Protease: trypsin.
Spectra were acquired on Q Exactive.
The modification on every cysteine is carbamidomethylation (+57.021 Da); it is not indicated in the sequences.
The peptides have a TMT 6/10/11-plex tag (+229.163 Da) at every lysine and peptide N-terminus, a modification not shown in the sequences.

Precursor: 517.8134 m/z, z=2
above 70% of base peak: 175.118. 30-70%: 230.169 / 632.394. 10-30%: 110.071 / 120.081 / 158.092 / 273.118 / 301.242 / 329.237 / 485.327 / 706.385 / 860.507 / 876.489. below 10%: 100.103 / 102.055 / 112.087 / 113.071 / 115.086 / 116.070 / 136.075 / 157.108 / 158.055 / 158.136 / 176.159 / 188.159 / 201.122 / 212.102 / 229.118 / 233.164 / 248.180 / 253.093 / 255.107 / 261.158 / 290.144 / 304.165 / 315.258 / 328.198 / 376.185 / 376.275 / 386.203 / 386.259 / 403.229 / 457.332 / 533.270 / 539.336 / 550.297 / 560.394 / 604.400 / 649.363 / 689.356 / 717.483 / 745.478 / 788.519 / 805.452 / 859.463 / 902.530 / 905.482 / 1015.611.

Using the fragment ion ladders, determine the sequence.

For the precursor at m/z 517.8134 in charge state 2+, the neutral mass is 1033.612 Da.

y-ion ladder, read starting at the C-terminus, from H2O plus a proton (19.018):
y1 175.118: +156.100 = R
y2 290.144: +115.026 = D
y3 403.229: +113.085 = L/I
y4 550.297: +147.068 = F
y5 649.363: +99.066 = V
y6 706.385: +57.022 = G
Last y -> MH+ (whole peptide): 328.23 = V with the terminal +229.16

b ladder, read from the N-terminal end, beginning with a proton (1.007):
b1 329.237: +328.230 = V with the terminal +229.16
b2 386.259: +57.022 = G
b3 485.327: +99.068 = V
b4 632.394: +147.067 = F
b5 745.478: +113.084 = L/I
b6 860.507: +115.029 = D
Step from the final b ion to the whole peptide (MH+ - H2O): 156.10 = R

The peptide comes out as VGVFLDR, calculated mass 1033.612 Da. The steps do not tell L from I, so the letters chosen there are not shown by the ladders.

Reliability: very high, 99%
Labelled peaks: 112.087 is imm(R-NH3) | 120.081 is imm(F) | 157.108 is y1-H2O | 158.092 is y1-NH3 | 175.118 is y1 | 201.122 is int(LD-CO) | 229.118 is int(LD) | 230.169 is tag ion | 233.164 is int(FL-CO) | 261.158 is int(FL) | 273.118 is y2-NH3 | 290.144 is y2 | 301.242 is a1 | 304.165 is int(GVF) | 329.237 is b1 | 376.185 is int(FLD) | 386.203 is y3-NH3 | 386.259 is b2 | 403.229 is y3 | 457.332 is a3 | 485.327 is b3 | 533.270 is y4-NH3 | 550.297 is y4 | 604.400 is a4 | 632.394 is b4 | 649.363 is y5 | 689.356 is y6-NH3 | 706.385 is y6 | 717.483 is a5 | 745.478 is b5 | 860.507 is b6